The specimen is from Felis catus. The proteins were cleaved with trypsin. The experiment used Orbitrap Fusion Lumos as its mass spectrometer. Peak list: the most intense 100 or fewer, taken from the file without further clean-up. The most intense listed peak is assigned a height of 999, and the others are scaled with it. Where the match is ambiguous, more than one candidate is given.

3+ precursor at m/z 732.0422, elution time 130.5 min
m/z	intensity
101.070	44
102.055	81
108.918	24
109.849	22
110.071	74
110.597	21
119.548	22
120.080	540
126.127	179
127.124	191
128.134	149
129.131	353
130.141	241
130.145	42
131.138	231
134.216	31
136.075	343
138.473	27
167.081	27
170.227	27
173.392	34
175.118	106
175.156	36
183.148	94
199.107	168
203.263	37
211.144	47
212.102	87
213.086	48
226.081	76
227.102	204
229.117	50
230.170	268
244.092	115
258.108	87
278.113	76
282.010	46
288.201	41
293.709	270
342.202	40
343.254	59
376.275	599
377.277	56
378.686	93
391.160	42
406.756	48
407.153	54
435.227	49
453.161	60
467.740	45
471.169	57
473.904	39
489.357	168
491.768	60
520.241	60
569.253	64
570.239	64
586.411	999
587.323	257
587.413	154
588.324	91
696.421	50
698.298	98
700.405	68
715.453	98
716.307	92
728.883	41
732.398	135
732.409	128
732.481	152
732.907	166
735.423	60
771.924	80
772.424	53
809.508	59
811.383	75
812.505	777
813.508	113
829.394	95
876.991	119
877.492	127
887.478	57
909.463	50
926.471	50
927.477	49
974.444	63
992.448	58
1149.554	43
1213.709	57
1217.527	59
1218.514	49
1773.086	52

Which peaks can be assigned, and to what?
376.275 y1, 489.357 y2, 586.411 y3, 293.709 y3(2+), 715.453 y4, 812.505 y5, 406.756 y5(2+), 258.108 b2, 716.307 b6, 829.394 b7, 992.448 b8, 471.169 b4-NH3, 569.253 b5-H2O, 570.239 b5-NH3, 698.298 b6-H2O, 811.383 b7-H2O, 974.444 b8-H2O, 1217.527 b10-H2O, 1218.514 b10-NH3, 101.070 a1, 183.148 internal PI-CO, 199.107 internal PE-CO, 211.144 internal PI, 226.081 internal NE-H2O, 227.102 internal PE, 229.117 internal EV, 244.092 internal NE, 278.113 internal YN, 342.202 internal VEL, 391.160 internal NEF, 407.153 internal YNE, 520.241 internal ELYN, 102.055 immonium E, 120.080 immonium F, 136.075 immonium Y, 230.170 tag ion, 126.127 tag reporter, 127.124 tag reporter, 128.134 tag reporter, 129.131 tag reporter, 130.141 tag reporter, 130.145 tag reporter, 131.138 tag reporter, 377.277 y1 isotope, 587.413 y3 isotope, 813.508 y5 isotope

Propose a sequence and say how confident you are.
QETEVELYNEFPEPIK(tmt)
ID confidence: 0.99
Competing matches: -